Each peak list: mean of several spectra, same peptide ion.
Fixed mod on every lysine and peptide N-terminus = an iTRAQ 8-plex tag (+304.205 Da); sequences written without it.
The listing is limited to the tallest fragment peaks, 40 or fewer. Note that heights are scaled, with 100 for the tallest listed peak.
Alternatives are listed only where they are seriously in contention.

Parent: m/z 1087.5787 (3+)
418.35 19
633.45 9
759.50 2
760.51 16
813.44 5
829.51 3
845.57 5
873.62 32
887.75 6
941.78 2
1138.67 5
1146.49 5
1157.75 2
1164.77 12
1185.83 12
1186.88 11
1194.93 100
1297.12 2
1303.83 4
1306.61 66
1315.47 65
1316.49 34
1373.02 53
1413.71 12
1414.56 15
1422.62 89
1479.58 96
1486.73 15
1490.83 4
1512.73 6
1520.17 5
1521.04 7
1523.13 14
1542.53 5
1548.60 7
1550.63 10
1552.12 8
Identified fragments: 1194.93 y22²⁺; 1422.62 b24²⁺ or y26²⁺; 1315.47 y24²⁺; 1373.02 y25²⁺; 873.62 b5; 418.35 y3 or b1; 760.51 b4; 1486.73 b25²⁺; 1185.83 y22-H2O²⁺; 887.75 b14²⁺; 845.57 a5; 1146.49 y21²⁺; 1303.83 b9
Rank 1: LVDQLPSVFGEVGQGVSEFRPSPLENR (highly likely)
Formula: C138[13C]7H230N39[15N]O45
Calculated monoisotopic mass: 3259.7144 Da
Explained intensity: 55%
Bond coverage: 8 of 26

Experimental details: Origin (species): Arabidopsis thaliana. Precursor fragmentation: CID. Fragment masses are of low resolution, good to about 0.5 m/z.